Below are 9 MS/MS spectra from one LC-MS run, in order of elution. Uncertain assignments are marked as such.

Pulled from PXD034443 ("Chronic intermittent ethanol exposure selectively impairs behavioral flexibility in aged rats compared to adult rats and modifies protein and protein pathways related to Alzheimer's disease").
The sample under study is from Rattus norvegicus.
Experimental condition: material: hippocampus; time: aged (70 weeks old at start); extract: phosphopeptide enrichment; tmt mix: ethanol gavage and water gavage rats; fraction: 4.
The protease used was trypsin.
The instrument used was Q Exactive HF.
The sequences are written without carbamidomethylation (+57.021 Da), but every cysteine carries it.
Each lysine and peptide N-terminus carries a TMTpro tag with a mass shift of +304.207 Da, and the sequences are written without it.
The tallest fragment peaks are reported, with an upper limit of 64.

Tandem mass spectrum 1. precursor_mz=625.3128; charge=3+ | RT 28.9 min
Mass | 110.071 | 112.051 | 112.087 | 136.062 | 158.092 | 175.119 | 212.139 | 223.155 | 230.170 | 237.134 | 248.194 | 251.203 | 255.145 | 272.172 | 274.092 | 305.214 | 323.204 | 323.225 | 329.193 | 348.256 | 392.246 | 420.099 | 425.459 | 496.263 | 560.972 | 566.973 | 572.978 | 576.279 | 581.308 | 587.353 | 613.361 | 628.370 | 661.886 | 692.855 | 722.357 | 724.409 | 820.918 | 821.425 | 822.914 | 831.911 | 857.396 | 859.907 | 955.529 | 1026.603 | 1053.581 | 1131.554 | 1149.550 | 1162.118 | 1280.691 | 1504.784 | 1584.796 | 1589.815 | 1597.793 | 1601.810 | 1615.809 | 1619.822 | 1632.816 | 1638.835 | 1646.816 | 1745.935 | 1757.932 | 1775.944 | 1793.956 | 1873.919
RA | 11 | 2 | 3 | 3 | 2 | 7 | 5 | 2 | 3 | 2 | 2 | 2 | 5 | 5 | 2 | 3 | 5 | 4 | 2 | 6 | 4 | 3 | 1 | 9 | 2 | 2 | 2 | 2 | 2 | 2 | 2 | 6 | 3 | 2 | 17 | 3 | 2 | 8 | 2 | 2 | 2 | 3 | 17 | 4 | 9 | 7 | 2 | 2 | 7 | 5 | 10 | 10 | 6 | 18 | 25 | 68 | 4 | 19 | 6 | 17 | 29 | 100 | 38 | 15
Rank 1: SPRPGSS(+79.97)VPEHSPR
P(correct): 0.75
Other possibilities: SPRPGS(+79.97)SVPEHSPR - 0.25
Ions assigned for the first candidate: 175.119 = y(1)+, 272.172 = y(2)+, 496.263 = y(4)+, 722.357 = y(6)+, 821.425 = y(7)+, 392.246 = b(1)+, 323.204 = b(3)++, 158.092 = y(1)-NH3+, 255.145 = y(2)-NH3+, 1131.554 = y(11)-H3PO4+, 692.855 = y(13)-H3PO4++, 628.370 = b(3)-NH3+, 955.529 = b(7)-H3PO4+, 1280.691 = b(10)-H3PO4+, 1504.784 = b(12)-H3PO4+, 1873.919 = p+, 110.071 = Imm-H, 112.087 = Imm-R-NH3, 305.214 = cleaved tag

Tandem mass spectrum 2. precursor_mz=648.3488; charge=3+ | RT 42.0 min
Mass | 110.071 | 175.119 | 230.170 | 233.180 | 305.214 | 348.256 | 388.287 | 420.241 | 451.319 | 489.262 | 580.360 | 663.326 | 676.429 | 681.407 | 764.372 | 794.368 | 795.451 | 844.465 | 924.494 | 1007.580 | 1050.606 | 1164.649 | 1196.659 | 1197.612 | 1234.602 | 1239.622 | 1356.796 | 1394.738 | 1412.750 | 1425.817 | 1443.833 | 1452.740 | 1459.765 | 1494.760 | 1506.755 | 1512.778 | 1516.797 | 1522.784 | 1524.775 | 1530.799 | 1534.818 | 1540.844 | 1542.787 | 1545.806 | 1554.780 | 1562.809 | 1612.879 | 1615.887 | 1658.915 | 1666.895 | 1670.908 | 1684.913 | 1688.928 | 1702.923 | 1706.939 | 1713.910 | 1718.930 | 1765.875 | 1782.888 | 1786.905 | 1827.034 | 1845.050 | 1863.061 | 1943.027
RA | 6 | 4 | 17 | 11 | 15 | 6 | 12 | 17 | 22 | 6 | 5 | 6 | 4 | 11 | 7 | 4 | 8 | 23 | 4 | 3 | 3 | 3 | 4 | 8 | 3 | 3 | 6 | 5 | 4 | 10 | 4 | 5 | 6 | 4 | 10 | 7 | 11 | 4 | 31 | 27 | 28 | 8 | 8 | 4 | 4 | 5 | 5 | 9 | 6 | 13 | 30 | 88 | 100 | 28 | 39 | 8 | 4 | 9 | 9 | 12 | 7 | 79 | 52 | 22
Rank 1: DS(+79.97)KENTEK
P(correct): 0.90
Calculated mass: 1942.0230 Da
Ions assigned: 451.319 = y(1)+, 580.360 = y(2)+, 681.407 = y(3)+, 795.451 = y(4)+, 924.494 = y(5)+, 1356.796 = y(6)+, 420.241 = b(1)+, 1425.817 = y(7)-H3PO4+, 1506.755 = y(7)-NH3+, 489.262 = b(2)-H3PO4+, 1050.606 = b(4)-H3PO4+, 1164.649 = b(5)-H3PO4+, 1394.738 = b(7)-H3PO4+, 1943.027 = p+, 305.214 = cleaved tag

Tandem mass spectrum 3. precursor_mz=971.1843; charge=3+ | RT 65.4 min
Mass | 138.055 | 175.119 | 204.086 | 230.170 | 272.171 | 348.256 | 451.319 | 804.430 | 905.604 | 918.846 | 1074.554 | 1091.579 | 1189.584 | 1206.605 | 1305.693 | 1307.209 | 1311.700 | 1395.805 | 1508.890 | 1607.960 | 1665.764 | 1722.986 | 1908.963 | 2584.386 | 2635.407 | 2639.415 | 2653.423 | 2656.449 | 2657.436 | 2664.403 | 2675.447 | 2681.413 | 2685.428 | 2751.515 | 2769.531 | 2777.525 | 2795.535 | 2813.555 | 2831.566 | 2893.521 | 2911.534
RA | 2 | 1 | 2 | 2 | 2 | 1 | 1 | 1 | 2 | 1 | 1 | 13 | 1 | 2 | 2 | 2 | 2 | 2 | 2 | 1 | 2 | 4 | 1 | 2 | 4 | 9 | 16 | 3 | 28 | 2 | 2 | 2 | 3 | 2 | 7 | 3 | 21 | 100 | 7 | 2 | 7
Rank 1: KVS(+79.97)QSTSSLVDTSVSTTSRPR
P(correct): 0.65
Other possibilities: KVSQS(+79.97)TSSLVDTSVSTTSRPR - 0.10; KVSQSTS(+79.97)SLVDTSVSTTSRPR - 0.05; KVSQSTSS(+79.97)LVDTSVSTTSRPR - 0.05; another sequence or form - 0.15
Ions assigned for the first candidate: 175.119 = y(1)+, 272.171 = y(2)+, 804.430 = y(7)+, 1091.579 = y(10)+, 1206.605 = y(11)+, 1908.963 = y(18)+, 1074.554 = y(10)-NH3+, 1189.584 = y(11)-NH3+, 905.604 = b(3)-H3PO4+, 1395.805 = b(8)-H3PO4+, 1508.890 = b(9)-H3PO4+, 1607.960 = b(10)-H3PO4+, 1722.986 = b(11)-H3PO4+, 2911.534 = p+

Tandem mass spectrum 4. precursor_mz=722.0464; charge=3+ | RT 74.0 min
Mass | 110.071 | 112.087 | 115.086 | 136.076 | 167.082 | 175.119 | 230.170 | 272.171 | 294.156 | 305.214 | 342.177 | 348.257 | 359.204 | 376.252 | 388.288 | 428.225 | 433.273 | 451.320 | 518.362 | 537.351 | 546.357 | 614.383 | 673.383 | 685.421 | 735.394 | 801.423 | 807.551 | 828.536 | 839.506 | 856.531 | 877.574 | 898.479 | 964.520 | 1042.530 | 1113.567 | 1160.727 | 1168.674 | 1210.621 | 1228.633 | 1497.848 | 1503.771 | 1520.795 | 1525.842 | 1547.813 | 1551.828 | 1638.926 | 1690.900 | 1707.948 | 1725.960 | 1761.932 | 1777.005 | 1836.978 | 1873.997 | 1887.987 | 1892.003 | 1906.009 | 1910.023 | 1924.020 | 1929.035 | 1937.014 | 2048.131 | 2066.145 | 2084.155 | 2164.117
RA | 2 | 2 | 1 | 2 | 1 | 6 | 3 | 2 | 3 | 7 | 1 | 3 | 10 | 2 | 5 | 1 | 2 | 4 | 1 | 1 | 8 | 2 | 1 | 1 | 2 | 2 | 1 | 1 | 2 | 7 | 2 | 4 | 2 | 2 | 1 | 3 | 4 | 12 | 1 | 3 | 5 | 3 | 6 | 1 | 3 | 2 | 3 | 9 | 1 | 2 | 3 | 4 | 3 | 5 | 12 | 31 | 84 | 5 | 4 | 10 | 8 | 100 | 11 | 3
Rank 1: AGLPGRPASGPPYLS(+79.97)PSR
P(correct): 0.99
Calculated mass: 2163.1162 Da
Ions assigned: 175.119 = y(1)+, 359.204 = y(3)+, 376.252 = b(1)+, 433.273 = b(2)+, 546.357 = b(3)+, 856.531 = b(6)+, 1168.674 = b(10)+, 1525.842 = b(13)+, 1638.926 = b(14)+, 342.177 = y(3)-NH3+, 428.225 = y(4)-H3PO4+, 801.423 = y(7)-H3PO4+, 898.479 = y(8)-H3PO4+, 1042.530 = y(10)-H3PO4+, 1113.567 = y(11)-H3PO4+, 1210.621 = y(12)-H3PO4+, 1520.795 = y(15)-H3PO4+, 1690.900 = y(17)-H3PO4+, 839.506 = b(6)-NH3+, 673.383 = b(12)-NH3++, 1707.948 = b(15)-H3PO4+, 348.257 = a(1)+, 518.362 = a(3)+, 828.536 = a(6)+, 1497.848 = a(13)+, 2164.117 = p+, 112.087 = Imm-R-NH3, 136.076 = Imm-Y, 305.214 = cleaved tag

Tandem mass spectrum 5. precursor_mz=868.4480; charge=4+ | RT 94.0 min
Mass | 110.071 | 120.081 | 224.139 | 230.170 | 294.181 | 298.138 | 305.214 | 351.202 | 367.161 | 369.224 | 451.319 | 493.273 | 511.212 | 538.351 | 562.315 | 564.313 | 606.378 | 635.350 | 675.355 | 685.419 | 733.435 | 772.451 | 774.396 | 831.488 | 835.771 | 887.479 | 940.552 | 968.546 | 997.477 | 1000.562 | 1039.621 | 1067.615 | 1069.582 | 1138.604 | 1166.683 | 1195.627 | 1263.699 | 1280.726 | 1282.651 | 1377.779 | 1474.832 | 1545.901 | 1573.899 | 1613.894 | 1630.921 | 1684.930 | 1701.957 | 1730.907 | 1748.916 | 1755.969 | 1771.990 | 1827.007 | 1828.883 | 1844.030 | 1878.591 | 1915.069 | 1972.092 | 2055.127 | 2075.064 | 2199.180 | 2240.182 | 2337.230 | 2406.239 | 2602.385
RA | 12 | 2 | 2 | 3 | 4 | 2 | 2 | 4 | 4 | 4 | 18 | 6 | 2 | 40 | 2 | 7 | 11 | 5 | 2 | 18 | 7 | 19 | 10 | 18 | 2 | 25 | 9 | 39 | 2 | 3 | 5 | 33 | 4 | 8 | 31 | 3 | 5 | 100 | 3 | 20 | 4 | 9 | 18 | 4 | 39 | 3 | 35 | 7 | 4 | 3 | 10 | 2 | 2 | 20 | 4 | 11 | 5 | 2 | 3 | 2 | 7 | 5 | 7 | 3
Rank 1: TSLPQHVVNPPVGAAAAGTSGSS(+79.97)LDSFSK
P(correct): 0.45
Other possibilities: TSLPQHVVNPPVGAAAAGTS(+79.97)GSSLDSFSK - 0.25; TSLPQHVVNPPVGAAAAGT(+79.97)SGSSLDSFSK - 0.15; TSLPQHVVNPPVGAAAAGTSGS(+79.97)SLDSFSK - 0.10
Ions assigned for the first candidate: 451.319 = y(1)+, 538.351 = y(2)+, 685.419 = y(3)+, 772.451 = y(4)+, 887.479 = y(5)+, 1000.562 = y(6)+, 606.378 = b(3)+, 831.488 = b(5)+, 968.546 = b(6)+, 1067.615 = b(7)+, 1166.683 = b(8)+, 1280.726 = b(9)+, 1377.779 = b(10)+, 1474.832 = b(11)+, 1573.899 = b(12)+, 1630.921 = b(13)+, 1701.957 = b(14)+, 1844.030 = b(16)+, 1915.069 = b(17)+, 1972.092 = b(18)+, 1069.582 = y(7)-H3PO4+, 1263.699 = b(9)-NH3+, 1613.894 = b(13)-NH3+, 1684.930 = b(14)-NH3+, 1755.969 = b(15)-NH3+, 1827.007 = b(16)-NH3+, 2055.127 = b(19)-H2O+, 2199.180 = b(21)-H2O+, 940.552 = a(6)+, 1039.621 = a(7)+, 1545.901 = a(12)+, 294.181 = int. PPV, 351.202 = int. PPVG, 493.273 = int. PPVGAA, 675.355 = int. PQHVVN, 110.071 = Imm-H, 120.081 = Imm-F, 305.214 = cleaved tag

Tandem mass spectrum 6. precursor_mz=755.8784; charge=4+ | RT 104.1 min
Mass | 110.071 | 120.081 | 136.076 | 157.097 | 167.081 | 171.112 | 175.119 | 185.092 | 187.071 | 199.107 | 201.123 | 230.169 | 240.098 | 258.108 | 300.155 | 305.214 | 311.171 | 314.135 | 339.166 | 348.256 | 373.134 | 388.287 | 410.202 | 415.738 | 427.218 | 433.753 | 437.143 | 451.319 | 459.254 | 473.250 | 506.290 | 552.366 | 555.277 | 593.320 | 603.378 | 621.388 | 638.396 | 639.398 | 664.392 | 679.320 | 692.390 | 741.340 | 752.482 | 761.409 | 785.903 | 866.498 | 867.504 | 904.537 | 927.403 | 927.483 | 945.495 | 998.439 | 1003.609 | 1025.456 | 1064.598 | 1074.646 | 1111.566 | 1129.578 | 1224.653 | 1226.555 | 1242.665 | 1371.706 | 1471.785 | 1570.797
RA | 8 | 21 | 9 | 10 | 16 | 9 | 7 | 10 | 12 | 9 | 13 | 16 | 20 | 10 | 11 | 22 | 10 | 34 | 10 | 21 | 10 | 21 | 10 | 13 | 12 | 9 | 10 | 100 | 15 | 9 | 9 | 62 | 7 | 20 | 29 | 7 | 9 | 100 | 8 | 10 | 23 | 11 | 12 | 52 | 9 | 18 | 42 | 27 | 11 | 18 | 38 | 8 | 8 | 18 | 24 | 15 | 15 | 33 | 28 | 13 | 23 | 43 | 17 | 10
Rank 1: SNSVS(+79.97)PSPSLEQADADALDISTK
P(correct): 0.95
Calculated mass: 3019.4884 Da
Ions assigned: 451.319 = y(1)+, 552.366 = y(2)+, 639.398 = y(3)+, 752.482 = y(4)+, 867.504 = y(5)+, 506.290 = b(2)+, 593.320 = b(3)+, 692.390 = b(4)+, 621.388 = y(3)-H2O+, 761.409 = b(5)-H3PO4+, 945.495 = b(7)-H3PO4+, 1025.456 = b(7)-H2O+, 1129.578 = b(9)-H3PO4+, 1242.665 = b(10)-H3PO4+, 1371.706 = b(11)-H3PO4+, 1570.797 = b(13)-H3PO4+, 664.392 = a(4)+, 157.097 = int. PS-CO, 167.081 = int. PS-H2O, 185.092 = int. PS, 187.071 = int. AD, 201.123 = int. SL, 240.098 = int. EQ-H2O, 258.108 = int. EQ, 300.155 = int. DAL, 373.134 = int. ADAD, 427.218 = int. PSLE, 555.277 = int. PSLEQ, 305.214 = cleaved tag

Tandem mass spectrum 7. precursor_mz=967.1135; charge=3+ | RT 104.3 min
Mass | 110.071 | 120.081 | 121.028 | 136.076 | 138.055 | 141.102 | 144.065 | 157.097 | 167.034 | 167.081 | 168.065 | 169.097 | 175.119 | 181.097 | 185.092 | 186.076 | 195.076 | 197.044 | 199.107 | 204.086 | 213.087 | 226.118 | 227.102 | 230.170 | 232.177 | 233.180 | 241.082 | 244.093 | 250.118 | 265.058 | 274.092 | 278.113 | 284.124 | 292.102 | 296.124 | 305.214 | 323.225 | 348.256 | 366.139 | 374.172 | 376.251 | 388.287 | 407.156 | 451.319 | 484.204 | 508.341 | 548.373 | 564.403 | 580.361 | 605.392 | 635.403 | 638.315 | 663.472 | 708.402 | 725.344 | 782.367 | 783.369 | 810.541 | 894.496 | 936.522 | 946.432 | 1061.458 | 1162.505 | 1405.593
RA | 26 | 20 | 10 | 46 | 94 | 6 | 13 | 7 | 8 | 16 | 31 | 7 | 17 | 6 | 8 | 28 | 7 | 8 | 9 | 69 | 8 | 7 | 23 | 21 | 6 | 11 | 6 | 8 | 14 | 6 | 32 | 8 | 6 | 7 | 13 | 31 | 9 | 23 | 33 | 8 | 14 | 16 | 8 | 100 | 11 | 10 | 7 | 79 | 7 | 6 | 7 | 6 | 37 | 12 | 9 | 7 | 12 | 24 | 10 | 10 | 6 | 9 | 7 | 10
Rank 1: AM(+15.99)DSGY(+79.97)DTENYESPEFVLK
P(correct): 0.45
Other possibilities: AM(+15.99)DSGYDTENYES(+79.97)PEFVLK - 0.35; AM(+15.99)DSGYDT(+79.97)ENYESPEFVLK - 0.15
Ions assigned for the first candidate: 451.319 = y(1)+, 564.403 = y(2)+, 663.472 = y(3)+, 810.541 = y(4)+, 376.251 = b(1)+, 638.315 = b(3)+, 725.344 = b(4)+, 782.367 = b(5)+, 348.256 = a(1)+, 374.172 = int. PEF, 407.156 = int. ENY, 120.081 = Imm-F, 136.076 = Imm-Y, 305.214 = cleaved tag

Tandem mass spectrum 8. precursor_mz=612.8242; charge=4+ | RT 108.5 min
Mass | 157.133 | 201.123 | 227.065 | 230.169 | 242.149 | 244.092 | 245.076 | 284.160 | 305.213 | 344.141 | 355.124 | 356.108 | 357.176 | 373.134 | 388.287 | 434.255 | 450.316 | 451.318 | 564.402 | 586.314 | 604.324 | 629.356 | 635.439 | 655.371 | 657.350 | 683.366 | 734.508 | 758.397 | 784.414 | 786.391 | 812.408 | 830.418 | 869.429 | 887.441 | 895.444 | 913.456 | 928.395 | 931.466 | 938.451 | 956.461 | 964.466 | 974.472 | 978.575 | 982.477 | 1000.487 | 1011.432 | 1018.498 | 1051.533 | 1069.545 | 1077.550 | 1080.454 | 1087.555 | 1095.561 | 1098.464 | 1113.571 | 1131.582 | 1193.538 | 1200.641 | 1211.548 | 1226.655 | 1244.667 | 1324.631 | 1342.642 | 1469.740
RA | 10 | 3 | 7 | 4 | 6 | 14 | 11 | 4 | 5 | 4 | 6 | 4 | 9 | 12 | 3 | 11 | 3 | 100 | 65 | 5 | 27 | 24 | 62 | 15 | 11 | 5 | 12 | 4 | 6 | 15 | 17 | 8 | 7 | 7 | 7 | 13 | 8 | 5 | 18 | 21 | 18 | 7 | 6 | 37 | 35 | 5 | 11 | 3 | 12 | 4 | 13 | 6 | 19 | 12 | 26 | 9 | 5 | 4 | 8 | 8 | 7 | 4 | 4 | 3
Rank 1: ETS(+79.97)PETSLIQDEVALK
P(correct): 0.80
Other possibilities: ET(+79.97)SPETSLIQDEVALK - 0.15
Ions assigned for the first candidate: 451.318 = y(1)+, 564.402 = y(2)+, 635.439 = y(3)+, 734.508 = y(4)+, 978.575 = y(6)+, 434.255 = b(1)+, 928.395 = b(5)+, 1342.642 = b(9)+, 604.324 = b(3)-H3PO4+, 830.418 = b(5)-H3PO4+, 931.466 = b(6)-H3PO4+, 1011.432 = b(6)-H2O+, 1018.498 = b(7)-H3PO4+, 1098.464 = b(7)-H2O+, 1131.582 = b(8)-H3PO4+, 1211.548 = b(8)-H2O+, 1244.667 = b(9)-H3PO4+, 1324.631 = b(9)-H2O+, 201.123 = int. SL, 227.065 = int. DE-H2O, 242.149 = int. IQ, 244.092 = int. QD, 245.076 = int. DE, 344.141 = int. DEV, 355.124 = int. QDE-H2O, 357.176 = int. IQD, 373.134 = int. QDE, 305.213 = cleaved tag

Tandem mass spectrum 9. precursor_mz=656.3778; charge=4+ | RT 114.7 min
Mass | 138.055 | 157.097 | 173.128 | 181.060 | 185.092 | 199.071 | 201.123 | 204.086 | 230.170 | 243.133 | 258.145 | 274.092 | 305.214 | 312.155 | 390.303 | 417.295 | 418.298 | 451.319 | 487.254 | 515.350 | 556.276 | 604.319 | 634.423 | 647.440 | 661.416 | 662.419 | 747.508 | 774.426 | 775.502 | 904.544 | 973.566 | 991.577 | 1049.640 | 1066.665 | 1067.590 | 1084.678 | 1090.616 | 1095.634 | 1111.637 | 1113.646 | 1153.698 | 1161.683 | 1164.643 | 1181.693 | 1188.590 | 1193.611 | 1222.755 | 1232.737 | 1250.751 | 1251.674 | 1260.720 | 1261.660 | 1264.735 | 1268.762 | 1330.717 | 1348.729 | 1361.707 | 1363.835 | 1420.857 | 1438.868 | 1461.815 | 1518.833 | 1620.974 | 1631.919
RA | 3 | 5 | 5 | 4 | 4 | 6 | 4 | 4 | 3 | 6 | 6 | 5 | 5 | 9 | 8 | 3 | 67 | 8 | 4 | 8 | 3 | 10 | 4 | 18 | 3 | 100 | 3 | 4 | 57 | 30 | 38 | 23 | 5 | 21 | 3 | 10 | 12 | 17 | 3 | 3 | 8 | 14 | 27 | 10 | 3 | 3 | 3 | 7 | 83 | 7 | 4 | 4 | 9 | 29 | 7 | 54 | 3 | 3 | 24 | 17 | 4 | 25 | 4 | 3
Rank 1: IPFLESLGLPSPPRS(+79.97)PVK
P(correct): 0.98
Calculated mass: 2621.4843 Da
Ions assigned: 451.319 = y(1)+, 647.440 = y(3)+, 1067.590 = y(6)+, 1164.643 = y(7)+, 1251.674 = y(8)+, 1348.729 = y(9)+, 1461.815 = y(10)+, 1518.833 = y(11)+, 1631.919 = y(12)+, 418.298 = b(1)+, 515.350 = b(2)+, 662.419 = b(3)+, 775.502 = b(4)+, 904.544 = b(5)+, 991.577 = b(6)+, 1161.683 = b(8)+, 1066.665 = y(7)-H3PO4+, 1153.698 = y(8)-H3PO4+, 1250.751 = y(9)-H3PO4+, 1330.717 = y(9)-H2O+, 1363.835 = y(10)-H3PO4+, 1420.857 = y(11)-H3PO4+, 1620.974 = y(13)-H3PO4+, 973.566 = b(6)-H2O+, 390.303 = a(1)+, 634.423 = a(3)+, 747.508 = a(4)+, 157.097 = int. PS-CO, 173.128 = int. SL-CO, 185.092 = int. PS, 201.123 = int. SL, 243.133 = int. LE, 258.145 = int. SLG, 487.254 = int. PFLE, 305.214 = cleaved tag